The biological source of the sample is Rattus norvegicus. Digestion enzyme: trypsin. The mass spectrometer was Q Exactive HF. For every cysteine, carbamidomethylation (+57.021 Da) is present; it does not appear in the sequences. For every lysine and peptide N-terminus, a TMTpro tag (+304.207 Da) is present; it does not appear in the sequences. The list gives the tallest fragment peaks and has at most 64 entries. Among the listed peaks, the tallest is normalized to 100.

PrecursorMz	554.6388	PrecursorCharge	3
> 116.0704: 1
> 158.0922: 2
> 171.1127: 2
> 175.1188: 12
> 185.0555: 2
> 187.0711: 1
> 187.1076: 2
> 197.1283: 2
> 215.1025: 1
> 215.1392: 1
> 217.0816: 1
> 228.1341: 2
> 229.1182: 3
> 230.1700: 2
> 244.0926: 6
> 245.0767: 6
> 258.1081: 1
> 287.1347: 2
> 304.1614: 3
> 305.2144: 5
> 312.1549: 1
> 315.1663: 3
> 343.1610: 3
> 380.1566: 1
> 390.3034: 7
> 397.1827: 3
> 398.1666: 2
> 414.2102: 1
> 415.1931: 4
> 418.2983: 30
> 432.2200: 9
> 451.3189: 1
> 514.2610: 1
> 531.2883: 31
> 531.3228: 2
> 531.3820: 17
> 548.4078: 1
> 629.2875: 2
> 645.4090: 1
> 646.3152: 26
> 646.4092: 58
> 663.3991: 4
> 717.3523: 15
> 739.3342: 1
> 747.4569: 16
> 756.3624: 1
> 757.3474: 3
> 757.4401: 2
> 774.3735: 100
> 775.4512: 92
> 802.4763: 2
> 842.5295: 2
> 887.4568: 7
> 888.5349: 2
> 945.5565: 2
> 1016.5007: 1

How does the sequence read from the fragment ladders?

The precursor m/z of 554.6388 at charge 3+ translates to a neutral mass of 1660.895 Da.

With water plus a proton (19.018) as the starting point, the y ladder from the C-terminus reads:
y1 175.1188: +156.1010 = R
y2 304.1614: +129.0426 = E
y3 432.2200: +128.0586 = Q
y4 531.2883: +99.0683 = V
y5 646.3152: +115.0269 = D
y6 717.3523: +71.0371 = A
y7 774.3735: +57.0212 = G
y8 887.4568: +113.0833 = L/I
y9 1016.5007: +129.0439 = E
Mass difference, last y ion to MH+: 645.40 = a gap (residues unknown)

b ions: N-terminus first, starting mass one proton (1.007):
b1 418.2983: +417.2910 = L/I with the terminal +304.21
b2 531.3820: +113.0837 = L/I
b3 646.4092: +115.0272 = D
b4 775.4512: +129.0420 = E
b5 888.5349: +113.0837 = L/I
b6 945.5565: +57.0216 = G

Spectrum assigned to ILDEIGADVQER (calc. 1660.896 Da). The masses do not tell L from I, so that choice is not read from the ladders.

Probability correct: 99%
Peak assignments: y7 (774.3735), b4 (775.4512), b3 (646.4092), y4 (531.2883), b1 (418.2983), y5 (646.3152), b2 (531.3820), a4 (747.4569), y6 (717.3523), y1 (175.1188), y3 (432.2200), y8 (887.4568), a1 (390.3034), DE internal (245.0767), GAD internal (244.0926), whole tag (305.2144), y3-NH3 (415.1931), y2 (304.1614), y7-NH3 (757.3474), DVQ internal (343.1610), LD internal (229.1182), y1-NH3 (158.0922), DV-CO internal (187.1076), y2-NH3 (287.1347), b5 (888.5349), IG internal (171.1127), b6 (945.5565), b4-H2O (757.4401), y5-NH3 (629.2875), VQ internal (228.1341), y9 (1016.5007), y4-NH3 (514.2610), y7-H2O (756.3624), DE-CO internal (217.0816), y3-H2O (414.2102), AD internal (187.0711), QE internal (258.1081), DV internal (215.1025)